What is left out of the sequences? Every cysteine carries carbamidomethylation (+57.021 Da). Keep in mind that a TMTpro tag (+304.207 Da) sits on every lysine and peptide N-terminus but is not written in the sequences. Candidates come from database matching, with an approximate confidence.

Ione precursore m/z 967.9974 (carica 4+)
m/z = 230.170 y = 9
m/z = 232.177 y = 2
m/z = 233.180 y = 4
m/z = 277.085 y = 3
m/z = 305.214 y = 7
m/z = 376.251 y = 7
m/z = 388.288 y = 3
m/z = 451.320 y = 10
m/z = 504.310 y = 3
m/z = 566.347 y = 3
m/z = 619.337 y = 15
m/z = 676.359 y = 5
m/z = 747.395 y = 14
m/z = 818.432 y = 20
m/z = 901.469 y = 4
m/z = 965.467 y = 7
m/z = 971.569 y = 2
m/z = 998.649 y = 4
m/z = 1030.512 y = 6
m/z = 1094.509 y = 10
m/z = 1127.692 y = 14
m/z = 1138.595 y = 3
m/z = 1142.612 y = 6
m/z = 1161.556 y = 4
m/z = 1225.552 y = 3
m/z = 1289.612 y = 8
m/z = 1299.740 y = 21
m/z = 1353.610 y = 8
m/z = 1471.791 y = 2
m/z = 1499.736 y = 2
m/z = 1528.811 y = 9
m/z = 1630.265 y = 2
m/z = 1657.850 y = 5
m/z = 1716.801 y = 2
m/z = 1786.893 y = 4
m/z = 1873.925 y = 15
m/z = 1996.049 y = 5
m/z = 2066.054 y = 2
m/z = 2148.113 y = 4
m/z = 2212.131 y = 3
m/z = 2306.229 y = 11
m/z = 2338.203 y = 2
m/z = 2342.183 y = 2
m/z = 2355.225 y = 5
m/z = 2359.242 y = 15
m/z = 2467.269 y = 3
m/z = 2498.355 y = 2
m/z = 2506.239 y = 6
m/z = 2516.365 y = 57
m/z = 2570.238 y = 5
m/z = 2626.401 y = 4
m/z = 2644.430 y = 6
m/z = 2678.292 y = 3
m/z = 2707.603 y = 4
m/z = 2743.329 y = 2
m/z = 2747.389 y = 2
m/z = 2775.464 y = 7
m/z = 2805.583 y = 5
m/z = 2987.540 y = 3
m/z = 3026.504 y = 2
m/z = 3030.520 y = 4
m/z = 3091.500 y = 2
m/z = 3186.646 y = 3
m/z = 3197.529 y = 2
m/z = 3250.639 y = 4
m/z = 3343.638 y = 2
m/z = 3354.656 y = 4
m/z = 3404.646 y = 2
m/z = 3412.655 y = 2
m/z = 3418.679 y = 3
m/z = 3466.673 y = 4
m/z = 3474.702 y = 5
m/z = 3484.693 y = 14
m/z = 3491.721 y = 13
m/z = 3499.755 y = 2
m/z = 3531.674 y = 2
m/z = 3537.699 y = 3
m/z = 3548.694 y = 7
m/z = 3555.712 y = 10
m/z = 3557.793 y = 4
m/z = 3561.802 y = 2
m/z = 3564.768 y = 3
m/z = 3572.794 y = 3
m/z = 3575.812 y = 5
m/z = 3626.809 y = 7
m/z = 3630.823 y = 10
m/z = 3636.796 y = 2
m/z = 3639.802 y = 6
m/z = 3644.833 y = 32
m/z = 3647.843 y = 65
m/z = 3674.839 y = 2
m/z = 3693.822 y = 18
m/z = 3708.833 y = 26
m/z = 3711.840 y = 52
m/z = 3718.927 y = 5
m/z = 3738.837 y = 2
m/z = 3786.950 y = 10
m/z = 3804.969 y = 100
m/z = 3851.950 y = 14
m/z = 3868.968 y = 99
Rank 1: AQDGAAM(+15.99)EMQPLKSEEGGDGDEKDK
Conf.: secure
Mods: oxidation on M7; Molecular formula: C137[13C]28H270N34[15N]8O58S2; Calculated monoisotopic mass: 3867.9613 Da; Mass error: -0.2 ppm; Intensity explained: 46%; Cleavages seen: 21 of 24; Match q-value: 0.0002; Protein match: Plasma membrane calcium-transporting ATPase 1 (Atp2b1, P11505); Measured neutral mass: 3867.960 Da; Stretches of unproven order: P11-L12, G18-D19, G20-D21
Annotation: 3868.968 is parent; 2516.365 is y15; 1299.740 is y6; 818.432 is b6; 619.337 is b3; 1873.925 is y12; 747.395 is b5; 1127.692 is y4; 2306.229 is y13; 451.320 is y1; 1094.509 is b8; 1528.811 is y9; 1353.610 is b10; 1289.612 is b10-CH4SO; 2775.464 is y17; 965.467 is b7; 376.251 is b1; 305.214 is cleaved tag; 1030.512 is b8-CH4SO; 2644.430 is y16; 2506.239 is b19-CH4SO; 2570.238 is b19; 1996.049 is b13; 676.359 is b4; 1657.850 is y10; 2148.113 is b15-CH4SO; 3354.656 is b24-CH4SO; 998.649 is y3; 3250.639 is y22; 1161.556 is b9-CH4SO; 901.469 is b7-CH4SO; 2626.401 is y16-H2O; 1786.893 is y11; 1225.552 is b9; 3186.646 is y22-CH4SO; 566.347 is y2; 504.310 is b2; 2678.292 is b21-CH4SO; 3418.679 is b24; 2987.540 is y19-CH4SO; 2212.131 is b15; 2498.355 is y15-H2O; 2066.054 is b14-NH3; 1471.791 is y8

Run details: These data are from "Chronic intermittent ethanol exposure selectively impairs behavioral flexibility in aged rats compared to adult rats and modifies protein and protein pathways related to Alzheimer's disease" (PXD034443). Sample: Rattus norvegicus. Conditions of this sample: material: hippocampus; time: aged (70 weeks old at start); tmt mix: ethanol gavage and water gavage rats; fraction: 16. Proteins were subjected to digestion with trypsin. Acquired on Q Exactive HF.